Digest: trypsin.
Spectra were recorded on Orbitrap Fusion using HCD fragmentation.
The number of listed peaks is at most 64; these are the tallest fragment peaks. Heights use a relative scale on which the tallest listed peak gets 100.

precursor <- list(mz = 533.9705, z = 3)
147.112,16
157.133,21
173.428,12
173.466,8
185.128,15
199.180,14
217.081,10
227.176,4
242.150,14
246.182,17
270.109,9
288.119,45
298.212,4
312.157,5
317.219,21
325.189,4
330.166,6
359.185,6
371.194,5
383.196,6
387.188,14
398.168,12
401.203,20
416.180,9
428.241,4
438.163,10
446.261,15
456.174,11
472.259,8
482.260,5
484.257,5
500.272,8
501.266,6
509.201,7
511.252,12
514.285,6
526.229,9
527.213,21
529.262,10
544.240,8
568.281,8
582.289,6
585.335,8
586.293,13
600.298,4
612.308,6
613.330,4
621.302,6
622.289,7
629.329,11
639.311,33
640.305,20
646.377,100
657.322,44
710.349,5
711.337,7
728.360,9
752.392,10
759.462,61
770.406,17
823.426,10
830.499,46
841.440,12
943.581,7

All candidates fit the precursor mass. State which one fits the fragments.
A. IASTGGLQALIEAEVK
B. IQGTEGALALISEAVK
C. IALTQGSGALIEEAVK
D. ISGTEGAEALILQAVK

The answer is B. b and y ions matched: 4 for A, 13 for B, 6 for C and 3 for D.

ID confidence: high
Peak assignments: y6 (646.377) | y7 (759.462) | y8 (830.499) | int. GTE (288.119) | b7 (657.322) | b7-H2O (639.311) | y3 (317.219) | int. AL-CO (157.133) | int. ISEA (401.203) | b8 (770.406) | y2 (246.182) | y1 (147.112) | int. AL (185.128) | y4 (446.261) | int. LI-CO (199.180) | b2 (242.150) | int. SEAV (387.188) | b5-H2O (511.252) | b9 (841.440) | a7 (629.329) | b9-H2O (823.426) | b5 (529.262) | int. SE (217.081) | b8-H2O (752.392) | int. QGTE (416.180) | int. GTE-H2O (270.109) | y9 (943.581) | a5 (501.266) | int. ISE (330.166) | b4-NH3 (383.196) | int. ISE-H2O (312.157) | int. EGAL (371.194) | int. LAL (298.212) | int. LI (227.176)